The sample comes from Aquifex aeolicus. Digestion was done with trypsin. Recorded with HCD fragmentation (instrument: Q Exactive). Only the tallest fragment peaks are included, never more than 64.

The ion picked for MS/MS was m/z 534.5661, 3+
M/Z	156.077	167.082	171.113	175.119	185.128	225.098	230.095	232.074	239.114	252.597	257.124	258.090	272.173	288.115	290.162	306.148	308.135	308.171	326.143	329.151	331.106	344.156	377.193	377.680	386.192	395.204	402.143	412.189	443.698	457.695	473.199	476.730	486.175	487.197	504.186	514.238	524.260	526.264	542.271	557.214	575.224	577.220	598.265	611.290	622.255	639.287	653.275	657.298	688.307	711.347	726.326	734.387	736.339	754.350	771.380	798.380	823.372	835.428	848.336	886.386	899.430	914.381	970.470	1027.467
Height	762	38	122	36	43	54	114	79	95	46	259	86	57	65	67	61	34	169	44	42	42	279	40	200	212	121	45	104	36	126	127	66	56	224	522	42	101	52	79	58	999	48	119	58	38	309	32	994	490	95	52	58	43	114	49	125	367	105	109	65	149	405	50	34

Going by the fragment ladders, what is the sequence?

Taking the precursor at m/z 534.5661 with its charge of 3+, we get a neutral mass of 1600.676 Da.

y ladder, starting at 19.018 for water plus a proton, read from the C-terminus:
y1 156.077: +137.059 = H
y2 257.124: +101.047 = T
y3 344.156: +87.032 = S
y4 504.186: +160.030 = C(+57.02)
y5 575.224: +71.038 = A
y6 688.307: +113.083 = L/I
y7 848.336: +160.029 = C(+57.02)
Between the last y ion and the whole peptide (MH+): 753.35 = an unread stretch

With a proton (1.007) as the starting point, the b ladder from the N-terminus reads:
b2 171.113: +170.106 = a gap that may be A + V, or G + L/I (this step gives no order)
b3 308.171: +137.058 = H
b4 395.204: +87.033 = S
b5 542.271: +147.067 = F
b6 657.298: +115.027 = D
b7 754.350: +97.052 = P
b8 914.381: +160.031 = C(+57.02)
b9 1027.467: +113.086 = L/I

So far the sequence reads [gap 170.106]HSFDPC[+57.0215]LAC[+57.0215]STH, with masses in place of the unread parts. L is written for L/I.

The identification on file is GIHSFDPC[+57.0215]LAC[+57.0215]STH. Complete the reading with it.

170.106 = GI (calculated 170.106)
Peptide mass: 1600.676 Da (calculated).

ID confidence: very strong
Labelled peaks: [(156.08, "y1"), (171.11, "b2"), (185.13, "int(LA)"), (225.10, "int(HS)"), (230.10, "int(PC[+57.0215]-28)"), (232.07, "int(AC[+57.0215])"), (239.11, "y2-18"), (252.60, "y4^2"), (257.12, "y2"), (258.09, "int(PC[+57.0215])"), (288.12, "y5^2"), (290.16, "b3-18"), (308.17, "b3"), (326.14, "y3-18"), (329.15, "b6^2"), (344.16, "y3"), (377.19, "b4-18"), (377.68, "b7^2"), (395.20, "b4"), (457.70, "b8^2"), (473.20, "y8^2"), (486.18, "y4-18"), (487.20, "int(HSFD)"), (504.19, "y4"), (514.24, "b9^2"), (524.26, "b5-18"), (542.27, "b5"), (557.21, "y5-18"), (575.22, "y5"), (639.29, "b6-18"), (657.30, "b6"), (688.31, "y6"), (736.34, "b7-18"), (754.35, "b7"), (848.34, "y7"), (886.39, "a8"), (914.38, "b8"), (1027.47, "b9")]